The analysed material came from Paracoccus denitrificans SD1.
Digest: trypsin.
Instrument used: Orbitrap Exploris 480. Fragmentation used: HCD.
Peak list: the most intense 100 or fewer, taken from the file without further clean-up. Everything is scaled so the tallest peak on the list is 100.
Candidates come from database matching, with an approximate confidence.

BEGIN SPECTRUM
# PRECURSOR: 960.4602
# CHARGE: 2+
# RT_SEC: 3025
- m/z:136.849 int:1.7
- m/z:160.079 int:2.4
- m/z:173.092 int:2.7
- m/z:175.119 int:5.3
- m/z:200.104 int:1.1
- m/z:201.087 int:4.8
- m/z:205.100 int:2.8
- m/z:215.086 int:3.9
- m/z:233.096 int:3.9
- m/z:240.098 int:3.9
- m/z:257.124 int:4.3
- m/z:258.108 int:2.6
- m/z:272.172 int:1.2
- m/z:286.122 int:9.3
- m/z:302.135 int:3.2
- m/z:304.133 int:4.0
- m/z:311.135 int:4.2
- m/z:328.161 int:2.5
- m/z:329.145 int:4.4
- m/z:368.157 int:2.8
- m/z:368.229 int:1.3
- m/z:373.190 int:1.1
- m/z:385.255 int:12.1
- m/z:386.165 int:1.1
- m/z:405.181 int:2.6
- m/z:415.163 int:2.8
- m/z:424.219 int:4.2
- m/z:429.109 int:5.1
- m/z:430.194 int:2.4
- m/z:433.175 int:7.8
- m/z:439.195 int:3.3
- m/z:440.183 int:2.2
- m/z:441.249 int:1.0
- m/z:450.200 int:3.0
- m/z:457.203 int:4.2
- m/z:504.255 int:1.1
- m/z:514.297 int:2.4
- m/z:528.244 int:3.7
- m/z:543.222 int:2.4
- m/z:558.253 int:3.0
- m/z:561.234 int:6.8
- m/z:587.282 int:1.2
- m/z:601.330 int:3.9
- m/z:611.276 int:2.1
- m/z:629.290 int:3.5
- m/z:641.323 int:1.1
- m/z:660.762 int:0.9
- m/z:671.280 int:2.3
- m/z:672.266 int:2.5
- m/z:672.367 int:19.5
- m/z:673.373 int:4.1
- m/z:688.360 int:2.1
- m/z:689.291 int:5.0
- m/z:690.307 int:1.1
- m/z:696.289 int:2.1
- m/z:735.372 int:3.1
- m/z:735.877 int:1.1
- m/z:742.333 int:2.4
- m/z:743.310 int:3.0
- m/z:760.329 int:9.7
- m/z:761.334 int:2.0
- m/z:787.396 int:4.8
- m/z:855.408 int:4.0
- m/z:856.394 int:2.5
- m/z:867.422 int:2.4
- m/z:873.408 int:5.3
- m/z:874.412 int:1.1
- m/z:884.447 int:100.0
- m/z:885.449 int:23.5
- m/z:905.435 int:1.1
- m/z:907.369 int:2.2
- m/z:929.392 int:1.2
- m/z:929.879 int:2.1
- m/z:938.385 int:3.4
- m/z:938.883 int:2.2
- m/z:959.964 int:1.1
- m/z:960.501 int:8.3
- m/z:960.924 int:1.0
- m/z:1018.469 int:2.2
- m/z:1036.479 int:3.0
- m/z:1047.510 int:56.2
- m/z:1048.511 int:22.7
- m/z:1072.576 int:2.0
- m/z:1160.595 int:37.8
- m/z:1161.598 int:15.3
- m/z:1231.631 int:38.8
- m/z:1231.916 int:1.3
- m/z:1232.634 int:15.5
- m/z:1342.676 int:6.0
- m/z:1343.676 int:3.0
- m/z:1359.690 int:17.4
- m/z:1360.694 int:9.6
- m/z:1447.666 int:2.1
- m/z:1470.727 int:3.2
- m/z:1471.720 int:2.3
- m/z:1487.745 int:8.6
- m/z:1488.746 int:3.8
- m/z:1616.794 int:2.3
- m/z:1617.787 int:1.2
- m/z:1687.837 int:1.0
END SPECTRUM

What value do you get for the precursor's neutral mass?
1918.906 Da. Working: subtract the proton mass 1.00728 from the m/z, then multiply by 2.

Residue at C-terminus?
Arginine, symbol R.

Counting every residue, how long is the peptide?
Residue count: 17.

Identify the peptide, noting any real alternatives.
MTAEQQALYPDASEPLR (0.99)

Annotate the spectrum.
* 173.09 = internal-TA
* 175.12 = y1
* 200.10 = internal-QA
* 201.09 = internal-AE
* 205.10 = a2
* 215.09 = b2-H2O
* 233.10 = b2
* 240.10 = internal-EQ-H2O
* 257.12 = internal-QQ
* 258.11 = internal-EQ
* 286.12 = b3-H2O
* 302.14 = internal-TAE
* 304.13 = b3
* 311.14 = internal-AEQ-H2O
* 328.16 = internal-QQA
* 329.15 = internal-AEQ
* 368.16 = internal-EQQ-H2O
* 368.23 = y3-NH3
* 385.26 = y3
* 386.17 = internal-EQQ
* 405.18 = a4
* 415.16 = b4-H2O
* 430.19 = internal-TAEQ
* 433.18 = b4
* 441.25 = internal-QQAL
* 457.20 = internal-AEQQ
* 514.30 = y4
* 543.22 = b5-H2O
* 561.23 = b5
* 601.33 = y5
* 671.28 = b6-H2O
* 672.27 = b6-NH3
* 672.37 = y6
* 673.37 = y6 isotope
* 689.29 = b6
* 735.37 = y13-H2O++
* 735.88 = y13-H2O++ isotope
* 743.31 = b7-NH3
* 760.33 = b7
* 761.33 = b7 isotope
* 787.40 = y7
* 855.41 = b8-H2O
* 856.39 = b8-NH3
* 867.42 = y8-NH3
* 873.41 = b8
* 874.41 = b8 isotope
* 884.45 = y8
* 885.45 = y8 isotope
* 1018.47 = b9-H2O
* 1036.48 = b9
* 1047.51 = y9
* 1048.51 = y9 isotope
* 1160.60 = y10
* 1161.60 = y10 isotope
* 1231.63 = y11
* 1232.63 = y11 isotope
* 1359.69 = y12
* 1360.69 = y12 isotope
* 1470.73 = y13-NH3
* 1471.72 = y13-NH3 isotope
* 1487.75 = y13
* 1488.75 = y13 isotope
* 1616.79 = y14
* 1617.79 = y14 isotope
* 1687.84 = y15

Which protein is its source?
DUF4202 domain-containing protein (Pden_2333, A1B4I0), residues 36 to 52.

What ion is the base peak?
mz=884.447; ion=y8; description=the last 8 residues (PDASEPLR), charge 1+

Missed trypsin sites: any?
Zero missed sites.

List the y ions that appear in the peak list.
y1, y3, y4, y5, y6, y7, y8, y9, y10, y11, y12, y13, y14 and y15.